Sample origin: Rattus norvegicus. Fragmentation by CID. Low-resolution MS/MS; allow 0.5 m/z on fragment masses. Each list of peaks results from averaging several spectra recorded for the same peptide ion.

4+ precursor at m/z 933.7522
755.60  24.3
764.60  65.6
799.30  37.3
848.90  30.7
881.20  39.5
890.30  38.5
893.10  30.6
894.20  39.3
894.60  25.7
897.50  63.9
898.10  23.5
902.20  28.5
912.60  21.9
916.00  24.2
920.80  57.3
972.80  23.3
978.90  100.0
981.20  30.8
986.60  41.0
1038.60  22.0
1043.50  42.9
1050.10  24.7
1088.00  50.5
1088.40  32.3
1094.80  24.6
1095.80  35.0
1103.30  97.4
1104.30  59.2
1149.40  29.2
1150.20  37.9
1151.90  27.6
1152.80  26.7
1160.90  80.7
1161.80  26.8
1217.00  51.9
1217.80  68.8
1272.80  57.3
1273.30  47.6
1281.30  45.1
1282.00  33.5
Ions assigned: 1103.30 -> y18 2+, 1160.90 -> y19 2+, 764.60 -> b14 2+, 1217.00 -> y20 2+, 1281.30 -> y21 2+, 1043.50 -> b10, 986.60 -> b18 2+, 799.30 -> b8, 1095.80 -> b20 2+, 981.20 -> y16 2+, 1149.40 -> y29 3+, 894.60 -> b9-H2O, 1050.10 -> y26 3+, 1038.60 -> y17 2+, 912.60 -> b9
Putative IDs: {"GTQGKIVDLMKQLDEDTVFALVNYIFFKGKWK": "99%"}
Molecular formula: C175H271N41O47S
Calculated mass: 3730.9797 Da
Share of listed intensity explained: 39%
Bonds covered: 13 of 31
Protein: Alpha-1-antiproteinase (Serpina1, P17475)
Residues: 182-213
Organism: Rattus norvegicus
Order not fixed by the main ion series: G1-Q3, G4-I6, V7-D8, T17-V18, F19-A20, L21-K32